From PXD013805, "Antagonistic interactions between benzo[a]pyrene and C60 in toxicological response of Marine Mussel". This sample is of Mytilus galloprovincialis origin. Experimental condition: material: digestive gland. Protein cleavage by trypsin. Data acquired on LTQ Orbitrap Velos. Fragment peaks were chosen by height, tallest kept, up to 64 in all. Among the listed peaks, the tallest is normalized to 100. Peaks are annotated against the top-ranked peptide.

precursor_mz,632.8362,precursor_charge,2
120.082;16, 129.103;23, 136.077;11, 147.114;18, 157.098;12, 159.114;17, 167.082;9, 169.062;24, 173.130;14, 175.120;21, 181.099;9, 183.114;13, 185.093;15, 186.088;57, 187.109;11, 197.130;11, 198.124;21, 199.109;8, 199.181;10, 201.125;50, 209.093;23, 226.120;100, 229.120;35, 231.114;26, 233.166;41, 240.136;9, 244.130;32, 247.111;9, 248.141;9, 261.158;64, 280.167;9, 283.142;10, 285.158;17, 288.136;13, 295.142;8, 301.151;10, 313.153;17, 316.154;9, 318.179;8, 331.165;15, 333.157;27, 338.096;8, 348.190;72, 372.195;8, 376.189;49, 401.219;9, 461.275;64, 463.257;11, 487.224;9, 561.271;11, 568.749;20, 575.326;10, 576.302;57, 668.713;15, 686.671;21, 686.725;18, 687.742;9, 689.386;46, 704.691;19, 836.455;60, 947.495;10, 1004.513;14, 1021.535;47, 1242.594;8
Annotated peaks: 226.120 = b_3-H2O | 348.190 = y_3 | 261.158 = y_2 | 461.275 = y_4 | 836.455 = y_7 | 186.088 = int. GQ | 576.302 = y_5 | 201.125 = int. LS | 376.189 = int. FLD | 1021.535 = y_9 | 689.386 = y_6 | 229.120 = int. LD | 244.130 = b_3 | 333.157 = int. GQF | 129.103 = y_1-H2O | 147.114 = y_1 | 159.114 = int. SV-CO | 285.158 = int. VGQ | 120.082 = Imm-F | 331.165 = y_3-NH3 | 1004.513 = b_10 | 173.130 = int. LS-CO | 183.114 = int. LS-H2O | 157.098 = int. VG | 187.109 = int. SV | 947.495 = y_8-NH3 | 301.151 = b_4 | 283.142 = b_4-H2O | 316.154 = int. DLS
Leading candidate: GSVGQFLDLSNK [high, 99%]
Mods: none; Chemical formula: C55H89N15O19; Theoretical neutral mass: 1263.6459 Da; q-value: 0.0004; Neutral mass: 1263.658 Da